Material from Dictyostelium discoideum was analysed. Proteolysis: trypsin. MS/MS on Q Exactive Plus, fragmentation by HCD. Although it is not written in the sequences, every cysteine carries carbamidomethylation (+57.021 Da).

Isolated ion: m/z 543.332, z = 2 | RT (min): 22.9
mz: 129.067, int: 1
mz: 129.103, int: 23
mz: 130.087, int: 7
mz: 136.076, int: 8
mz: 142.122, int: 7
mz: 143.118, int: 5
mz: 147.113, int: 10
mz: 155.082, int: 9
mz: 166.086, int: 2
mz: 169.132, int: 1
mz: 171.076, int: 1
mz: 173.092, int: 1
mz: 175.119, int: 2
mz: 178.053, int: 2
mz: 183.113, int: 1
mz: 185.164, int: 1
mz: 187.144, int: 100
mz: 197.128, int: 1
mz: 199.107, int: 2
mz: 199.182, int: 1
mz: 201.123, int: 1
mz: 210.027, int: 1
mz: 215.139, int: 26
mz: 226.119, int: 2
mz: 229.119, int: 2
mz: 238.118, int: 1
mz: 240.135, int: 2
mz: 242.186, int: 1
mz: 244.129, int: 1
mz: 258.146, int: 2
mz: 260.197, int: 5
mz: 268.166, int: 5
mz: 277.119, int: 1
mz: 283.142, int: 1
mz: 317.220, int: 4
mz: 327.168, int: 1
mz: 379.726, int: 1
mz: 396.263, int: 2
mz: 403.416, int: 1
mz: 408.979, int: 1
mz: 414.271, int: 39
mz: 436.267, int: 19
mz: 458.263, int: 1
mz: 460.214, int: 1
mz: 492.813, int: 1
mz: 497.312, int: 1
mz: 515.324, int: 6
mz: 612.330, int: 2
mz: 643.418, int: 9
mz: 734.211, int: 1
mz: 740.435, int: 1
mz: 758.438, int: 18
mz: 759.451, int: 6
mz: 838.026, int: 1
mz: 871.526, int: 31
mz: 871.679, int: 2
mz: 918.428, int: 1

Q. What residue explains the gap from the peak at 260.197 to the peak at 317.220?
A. Gap: 57.023 | Match: glycine (G) | Residue mass: 57.021

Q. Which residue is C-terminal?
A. Lysine (K).

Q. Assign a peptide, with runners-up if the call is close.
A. TIIDKTPGLK (0.99)

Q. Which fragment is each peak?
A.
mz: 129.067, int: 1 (none)
mz: 129.103, int: 23 (y1-H2O)
mz: 130.087, int: 7 (y1-NH3)
mz: 136.076, int: 8 (none)
mz: 142.122, int: 7 (none)
mz: 143.118, int: 5 (none)
mz: 147.113, int: 10 (y1)
mz: 155.082, int: 9 (int(PG))
mz: 166.086, int: 2 (none)
mz: 169.132, int: 1 (none)
mz: 171.076, int: 1 (none)
mz: 173.092, int: 1 (none)
mz: 175.119, int: 2 (none)
mz: 178.053, int: 2 (none)
mz: 183.113, int: 1 (none)
mz: 185.164, int: 1 (none)
mz: 187.144, int: 100 (a2)
mz: 197.128, int: 1 (b2-H2O)
mz: 199.107, int: 2 (int(TP))
mz: 199.182, int: 1 (none)
mz: 201.123, int: 1 (int(ID-CO))
mz: 210.027, int: 1 (none)
mz: 215.139, int: 26 (b2)
mz: 226.119, int: 2 (none)
mz: 229.119, int: 2 (int(ID))
mz: 238.118, int: 1 (none)
mz: 240.135, int: 2 (none)
mz: 242.186, int: 1 (y2-H2O)
mz: 244.129, int: 1 (int(DK))
mz: 258.146, int: 2 (none)
mz: 260.197, int: 5 (y2)
mz: 268.166, int: 5 (int(PGL))
mz: 277.119, int: 1 (none)
mz: 283.142, int: 1 (none)
mz: 317.220, int: 4 (y3)
mz: 327.168, int: 1 (none)
mz: 379.726, int: 1 (y7++)
mz: 396.263, int: 2 (y4-H2O)
mz: 403.416, int: 1 (none)
mz: 408.979, int: 1 (none)
mz: 414.271, int: 39 (y4)
mz: 436.267, int: 19 (y8++)
mz: 458.263, int: 1 (int(IDKT))
mz: 460.214, int: 1 (none)
mz: 492.813, int: 1 (y9++)
mz: 497.312, int: 1 (y5-H2O)
mz: 515.324, int: 6 (y5)
mz: 612.330, int: 2 (none)
mz: 643.418, int: 9 (y6)
mz: 734.211, int: 1 (none)
mz: 740.435, int: 1 (y7-H2O)
mz: 758.438, int: 18 (y7)
mz: 759.451, int: 6 (none)
mz: 838.026, int: 1 (none)
mz: 871.526, int: 31 (y8)
mz: 871.679, int: 2 (none)
mz: 918.428, int: 1 (none)

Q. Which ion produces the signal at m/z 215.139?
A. It is b2 at m/z 215.139: the first 2 residues (TI), charge 1+.

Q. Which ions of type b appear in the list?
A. b2.

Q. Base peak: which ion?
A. m/z 187.144 represents a2, namely the first 2 residues (TI), charge 1+, minus CO.

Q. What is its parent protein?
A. ATP synthase peripheral stalk subunit OSCP, mitochondrial (atp5po, Q54RA8), residues 115 to 124.